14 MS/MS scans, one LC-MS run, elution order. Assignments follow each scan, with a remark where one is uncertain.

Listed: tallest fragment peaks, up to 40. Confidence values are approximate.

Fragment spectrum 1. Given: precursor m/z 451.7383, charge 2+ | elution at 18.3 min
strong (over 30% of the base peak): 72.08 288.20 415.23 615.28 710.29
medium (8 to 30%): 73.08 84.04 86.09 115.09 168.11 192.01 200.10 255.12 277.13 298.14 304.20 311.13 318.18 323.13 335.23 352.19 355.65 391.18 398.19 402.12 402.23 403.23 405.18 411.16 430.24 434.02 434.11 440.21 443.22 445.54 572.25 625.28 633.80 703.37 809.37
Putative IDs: no reliable match

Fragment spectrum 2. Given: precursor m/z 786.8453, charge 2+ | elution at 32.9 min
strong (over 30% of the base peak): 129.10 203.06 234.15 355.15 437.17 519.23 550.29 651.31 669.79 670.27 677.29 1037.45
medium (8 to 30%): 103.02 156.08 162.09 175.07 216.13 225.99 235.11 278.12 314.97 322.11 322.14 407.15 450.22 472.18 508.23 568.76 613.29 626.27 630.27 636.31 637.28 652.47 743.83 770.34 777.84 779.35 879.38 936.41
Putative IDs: {"SFSDVTGHEYTDSK": 0.99}
Modifications: none
Calculated mass: 1571.6740 Da
Bond coverage: 9 of 13
Termini: one end was not made by the enzyme
Fragment matches: 129.10 y1-H2O, 216.13 y2-H2O, 234.15 y2, 235.11 b2, 322.14 b3, 437.17 b4, 450.22 y4, 519.23 y9++, 568.76 y10++, 613.29 y5, 626.27 y11++, 637.28 b6, 669.79 y12++, 670.27 b12++, 777.84 precursor-H2O++, 879.38 y7, 936.41 y8, 1037.45 y9

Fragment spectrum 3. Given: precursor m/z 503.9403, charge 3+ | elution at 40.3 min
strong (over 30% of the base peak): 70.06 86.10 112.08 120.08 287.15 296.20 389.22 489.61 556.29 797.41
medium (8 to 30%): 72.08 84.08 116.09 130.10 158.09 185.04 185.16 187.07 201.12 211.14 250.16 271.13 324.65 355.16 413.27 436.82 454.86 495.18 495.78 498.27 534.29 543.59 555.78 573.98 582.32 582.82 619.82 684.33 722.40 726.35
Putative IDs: unidentified

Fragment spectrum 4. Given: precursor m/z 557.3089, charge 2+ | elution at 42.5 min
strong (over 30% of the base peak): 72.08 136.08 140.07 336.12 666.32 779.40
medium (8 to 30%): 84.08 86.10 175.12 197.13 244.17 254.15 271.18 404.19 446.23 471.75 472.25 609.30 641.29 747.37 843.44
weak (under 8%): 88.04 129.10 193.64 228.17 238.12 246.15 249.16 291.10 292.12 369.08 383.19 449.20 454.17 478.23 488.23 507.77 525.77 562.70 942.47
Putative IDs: {"VK[Carbamyl]ELLEDPK": 0.55}
Fragment matches: 72.08 imm(V), 86.10 imm(L/I), 88.04 imm(D), 129.10 y1-H2O, 244.17 y2, 254.15 b2-NH3, 271.18 b2, 383.19 b3-NH3, 488.23 y4, 507.77 y8++, 843.44 y7

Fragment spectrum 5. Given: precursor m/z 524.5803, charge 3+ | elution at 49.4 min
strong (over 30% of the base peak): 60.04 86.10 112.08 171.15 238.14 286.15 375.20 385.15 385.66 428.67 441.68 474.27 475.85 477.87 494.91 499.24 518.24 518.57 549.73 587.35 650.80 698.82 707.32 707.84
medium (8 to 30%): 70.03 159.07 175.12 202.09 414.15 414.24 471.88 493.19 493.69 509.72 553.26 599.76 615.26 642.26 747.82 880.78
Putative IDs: {"SALAATTDSELVAER, carrying a calcium ion in place of two protons (+37.947 Da) at an undetermined site": 0.90}
Fragment matches: 60.04 a1, 86.10 imm(L/I), 175.12 y1, 286.15 y2-H2O, 375.20 y3, 414.24 b5, 474.27 y4, 518.57 precursor-H2O+++, 587.35 y5, 615.26 y11++, 650.80 y12++, 698.82 y13-NH3++, 707.32 y13++

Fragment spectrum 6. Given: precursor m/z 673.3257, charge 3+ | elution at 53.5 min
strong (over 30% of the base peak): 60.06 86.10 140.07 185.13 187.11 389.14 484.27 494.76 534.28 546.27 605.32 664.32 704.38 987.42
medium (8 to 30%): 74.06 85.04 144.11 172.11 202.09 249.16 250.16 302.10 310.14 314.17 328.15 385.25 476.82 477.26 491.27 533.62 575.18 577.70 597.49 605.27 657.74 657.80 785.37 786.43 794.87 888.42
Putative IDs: {"LAEVADDASDPETVAGMK[Carbamyl]R": 0.90}
Modifications: carbamylation on K18
Calculated mass: 2016.9422 Da
Bond coverage: 9 of 18
Fragment matches: 74.06 imm(T), 86.10 imm(L/I), 185.13 b2, 314.17 b3, 477.26 y3, 484.27 b5, 534.28 y4, 605.32 y5, 704.38 y6, 785.37 b8, 987.42 b10

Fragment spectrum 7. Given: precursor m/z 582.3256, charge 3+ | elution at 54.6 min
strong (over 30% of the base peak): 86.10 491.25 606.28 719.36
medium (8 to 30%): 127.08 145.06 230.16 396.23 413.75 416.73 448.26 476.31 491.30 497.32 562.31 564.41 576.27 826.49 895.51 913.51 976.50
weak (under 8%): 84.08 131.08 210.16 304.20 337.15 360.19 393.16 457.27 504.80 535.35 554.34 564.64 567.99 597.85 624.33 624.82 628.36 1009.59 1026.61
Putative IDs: {"RNIITK[Carbamyl]GSIIDTSAGR": 0.40}
Fragment matches: 86.10 imm(L/I), 145.06 internal GS, 360.19 y7++, 413.75 b7++, 416.73 y8++, 448.26 b8-H2O++, 457.27 b8++, 491.25 y5, 497.32 b4, 504.80 b9-H2O++, 606.28 y6, 624.82 y12++, 719.36 y7, 826.49 b7, 895.51 b8-H2O, 913.51 b8, 976.50 y10, 1009.59 b9-NH3, 1026.61 b9

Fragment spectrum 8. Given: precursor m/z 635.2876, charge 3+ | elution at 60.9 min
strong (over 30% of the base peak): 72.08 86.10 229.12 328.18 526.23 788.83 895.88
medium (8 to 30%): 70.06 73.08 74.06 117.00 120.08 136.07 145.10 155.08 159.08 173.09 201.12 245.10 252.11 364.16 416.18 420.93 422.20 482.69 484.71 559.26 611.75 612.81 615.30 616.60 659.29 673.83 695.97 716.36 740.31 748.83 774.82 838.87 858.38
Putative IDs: unknown

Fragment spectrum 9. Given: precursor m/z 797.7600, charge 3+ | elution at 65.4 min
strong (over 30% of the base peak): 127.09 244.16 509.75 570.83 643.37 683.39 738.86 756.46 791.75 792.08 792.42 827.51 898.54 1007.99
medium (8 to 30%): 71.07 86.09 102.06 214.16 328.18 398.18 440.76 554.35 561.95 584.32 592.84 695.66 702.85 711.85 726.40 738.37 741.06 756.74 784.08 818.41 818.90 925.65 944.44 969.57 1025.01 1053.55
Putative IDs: {"QLINSHVEDNTK[Carbamyl]AAALTQAVPK": 0.35}
Fragment matches: 86.09 imm(L/I), 102.06 imm(E), 214.16 a2, 244.16 y2, 440.76 y9-H2O++, 509.75 b9-H2O++, 570.83 y11++, 643.37 y6, 702.85 b12-H2O++, 711.85 b12++, 738.37 b13-H2O++, 738.86 b13-NH3++, 756.46 y7, 791.75 precursor-H2O+++, 792.08 precursor-NH3+++, 792.42 b7, 818.41 b15++, 818.90 b15++ isotope, 827.51 y8, 898.54 y9, 969.57 y10, 1025.01 b19++

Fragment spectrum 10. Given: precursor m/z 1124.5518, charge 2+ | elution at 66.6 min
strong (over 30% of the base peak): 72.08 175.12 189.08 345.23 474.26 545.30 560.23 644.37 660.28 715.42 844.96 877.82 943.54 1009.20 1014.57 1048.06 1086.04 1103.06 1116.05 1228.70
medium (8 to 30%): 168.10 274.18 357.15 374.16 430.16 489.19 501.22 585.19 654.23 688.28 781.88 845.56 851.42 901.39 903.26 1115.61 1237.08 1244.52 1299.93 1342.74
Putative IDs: {"TSGQDAQSMNITAGK[Carbamyl]AVAEAVR": 0.90}
Modifications: carbamylation on K15
Calculated mass: 2247.0914 Da
Bond coverage: 16 of 21
Fragment matches: 72.08 imm(V), 175.12 y1, 189.08 b2, 345.23 y3, 374.16 b4, 474.26 y4, 489.19 b5, 545.30 y5, 560.23 b6, 644.37 y6, 688.28 b7, 715.42 y7, 943.54 y9, 1014.57 y10, 1115.61 y11, 1116.05 precursor-NH3++, 1228.70 y12, 1342.74 y13

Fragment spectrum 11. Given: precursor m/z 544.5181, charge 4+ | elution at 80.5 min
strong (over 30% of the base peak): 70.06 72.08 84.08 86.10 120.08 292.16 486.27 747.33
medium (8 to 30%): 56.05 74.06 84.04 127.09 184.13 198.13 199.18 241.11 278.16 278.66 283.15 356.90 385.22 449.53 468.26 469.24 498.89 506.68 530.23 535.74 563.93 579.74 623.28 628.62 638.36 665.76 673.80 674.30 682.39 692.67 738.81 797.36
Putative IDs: {"RVETPVFTSVGNVVNDEFK, carrying a potassium ion in place of a proton (+37.956 Da) at an undetermined site": 0.40}
Fragment matches: 70.06 imm(P), 72.08 imm(V), 74.06 y1++, 84.04 imm(E-H2O), 84.08 imm(K-NH3), 120.08 b2-NH3++, 283.15 b5-H2O++, 292.16 b5++, 385.22 b3, 468.26 b4-H2O, 469.24 b4-NH3, 486.27 b4, 530.23 y9++, 623.28 y11++, 673.80 y12++, 674.30 y12++ isotope, 682.39 b6, 738.81 y13-NH3++, 747.33 y13++

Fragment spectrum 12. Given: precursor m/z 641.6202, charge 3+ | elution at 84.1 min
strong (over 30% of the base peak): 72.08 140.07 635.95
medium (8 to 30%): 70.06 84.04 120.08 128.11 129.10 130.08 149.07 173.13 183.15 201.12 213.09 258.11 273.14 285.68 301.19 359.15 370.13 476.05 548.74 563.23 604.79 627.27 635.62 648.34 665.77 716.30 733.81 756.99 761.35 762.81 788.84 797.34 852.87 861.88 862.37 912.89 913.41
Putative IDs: no peptide assigned

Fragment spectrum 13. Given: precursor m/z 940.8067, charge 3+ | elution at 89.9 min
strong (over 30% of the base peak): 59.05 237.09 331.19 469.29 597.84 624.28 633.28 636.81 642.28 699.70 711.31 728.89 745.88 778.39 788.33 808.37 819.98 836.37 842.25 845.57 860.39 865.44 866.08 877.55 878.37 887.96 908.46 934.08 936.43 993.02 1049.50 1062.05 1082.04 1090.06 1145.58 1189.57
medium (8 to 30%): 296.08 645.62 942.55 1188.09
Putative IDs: {"PETWQGHPLGLDYDQERPQIATLR": 0.60}
Fragment matches: 469.29 y8-NH3++, 597.84 y10-NH3++, 624.28 b5-H2O, 808.37 a7, 836.37 b7, 860.39 b15-H2O++, 865.44 y22+++, 887.96 y15++, 908.46 y23+++, 993.02 y17++, 1090.06 y19++, 1145.58 y20-NH3++

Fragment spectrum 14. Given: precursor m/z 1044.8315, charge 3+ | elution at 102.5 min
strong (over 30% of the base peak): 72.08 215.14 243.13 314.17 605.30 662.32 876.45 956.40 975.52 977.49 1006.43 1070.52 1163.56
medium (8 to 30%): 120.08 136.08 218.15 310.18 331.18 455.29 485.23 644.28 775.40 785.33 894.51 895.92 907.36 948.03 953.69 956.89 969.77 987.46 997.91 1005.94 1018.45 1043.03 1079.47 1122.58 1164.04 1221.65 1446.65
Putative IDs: {"LEANTDYWGEGPNVDEVVFVTIGQNSTR + a sodium ion in place of a proton (+21.982 Da) (site open)": 0.40}
Fragment matches: 72.08 imm(V), 120.08 imm(F), 136.08 imm(Y), 215.14 a2, 243.13 b2, 314.17 b3, 605.30 y5, 644.28 b6, 662.32 y6, 775.40 y7, 876.45 y8, 975.52 y9, 977.49 y18++, 1070.52 y20++, 1122.58 y10, 1163.56 y21++, 1221.65 y11

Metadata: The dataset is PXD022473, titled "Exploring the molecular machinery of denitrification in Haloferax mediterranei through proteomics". The sample was taken from Haloferax mediterranei ATCC 33500. Membrane pellet solubilised with Triton X-100, enriched by DEAE-Sepharose then Q-Sepharose; TCA precipitation, reduction, alkylation, trypsin in-solution digestion, C18 desalting; Agilent 1290 LC with AdvanceBio peptide mapping column, 6550 QTOF, positive ESI, Auto MS/MS top 20. The digest was prepared with trypsin. Which fragmentation method? CID.